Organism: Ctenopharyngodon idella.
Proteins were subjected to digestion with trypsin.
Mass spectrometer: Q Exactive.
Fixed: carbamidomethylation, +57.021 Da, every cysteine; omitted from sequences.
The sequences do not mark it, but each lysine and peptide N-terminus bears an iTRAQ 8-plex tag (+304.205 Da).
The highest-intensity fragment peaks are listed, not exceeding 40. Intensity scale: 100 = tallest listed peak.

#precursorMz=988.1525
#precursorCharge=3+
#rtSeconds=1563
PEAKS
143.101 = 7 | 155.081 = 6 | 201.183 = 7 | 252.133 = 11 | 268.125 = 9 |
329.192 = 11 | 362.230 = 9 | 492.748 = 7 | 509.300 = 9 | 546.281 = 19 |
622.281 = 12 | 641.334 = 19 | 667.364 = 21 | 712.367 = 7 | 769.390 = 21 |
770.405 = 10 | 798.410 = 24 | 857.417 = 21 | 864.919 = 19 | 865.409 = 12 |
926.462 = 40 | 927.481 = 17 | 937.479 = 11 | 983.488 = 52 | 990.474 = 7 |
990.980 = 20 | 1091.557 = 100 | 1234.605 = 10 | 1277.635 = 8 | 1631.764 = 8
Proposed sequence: GFTGMQGPPGPP[+15.9949]GPSGEPGPAGASGPAGPR (prob. 65%)
Marked peaks: 1091.557 is y13, 983.488 is b7, 926.462 is b6, 798.410 is b5, 769.390 is y9, 667.364 is b4, 641.334 is y7, 546.281 is y13(2+), 864.919 is y20(2+), 252.133 is internal GPP, 937.479 is y11, 329.192 is y3, 1234.605 is b10, 268.125 is internal GPP[+15.9949], 362.230 is b1, 509.300 is b2, 1631.764 is y19, 1277.635 is y15, 990.474 is y23(2+), 712.367 is y8, 155.081 is internal GP